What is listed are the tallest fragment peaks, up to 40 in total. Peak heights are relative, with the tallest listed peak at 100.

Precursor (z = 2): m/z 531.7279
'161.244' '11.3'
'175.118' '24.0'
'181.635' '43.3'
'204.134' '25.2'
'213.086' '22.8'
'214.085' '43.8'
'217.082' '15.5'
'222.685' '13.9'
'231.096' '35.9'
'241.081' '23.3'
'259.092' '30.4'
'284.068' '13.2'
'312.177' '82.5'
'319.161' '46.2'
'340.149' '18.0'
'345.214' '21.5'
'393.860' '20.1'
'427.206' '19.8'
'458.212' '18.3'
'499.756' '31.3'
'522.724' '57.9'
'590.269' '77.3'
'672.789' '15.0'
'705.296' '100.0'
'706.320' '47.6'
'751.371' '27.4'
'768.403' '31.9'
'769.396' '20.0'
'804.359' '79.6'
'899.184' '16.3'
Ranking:
#1 EEVDYDHR (0.99)
PTMs: none; Chemical formula: C44H63N13O18; Calculated mass: 1061.4414 Da; Bond coverage: 6 of 7; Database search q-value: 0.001; Source protein: Multifunctional protein URA2 (URA2, P07259); Residues: 2181-2188; Taxon: Saccharomyces cerevisiae; Neutral mass: 1061.441 Da; Residues the ladder does not order: none
Ion assignments:
'161.244' '11.3' "none"
'175.118' '24.0' "y(1)"
'181.635' '43.3' "none"
'204.134' '25.2' "none"
'213.086' '22.8' "none"
'214.085' '43.8' "none"
'217.082' '15.5' "none"
'222.685' '13.9' "none"
'231.096' '35.9' "a(2)"
'241.081' '23.3' "b(2)-H2O"
'259.092' '30.4' "b(2)"
'284.068' '13.2' "none"
'312.177' '82.5' "y(2)"
'319.161' '46.2' "none"
'340.149' '18.0' "b(3)-H2O"
'345.214' '21.5' "none"
'393.860' '20.1' "none"
'427.206' '19.8' "y(3)"
'458.212' '18.3' "none"
'499.756' '31.3' "none"
'522.724' '57.9' "parent-H2O^2"
'590.269' '77.3' "y(4)"
'672.789' '15.0' "none"
'705.296' '100.0' "y(5)"
'706.320' '47.6' "none"
'751.371' '27.4' "none"
'768.403' '31.9' "none"
'769.396' '20.0' "none"
'804.359' '79.6' "y(6)"
'899.184' '16.3' "none"

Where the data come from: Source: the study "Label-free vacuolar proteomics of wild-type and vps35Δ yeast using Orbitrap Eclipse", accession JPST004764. The sample is from Saccharomyces cerevisiae. Conditions of this sample: strain: BY4741; material: isolated vacuoles; genotype: wild type; time: stationary phase. Peptides were produced with trypsin as the protease. These are HCD spectra acquired on Orbitrap Eclipse.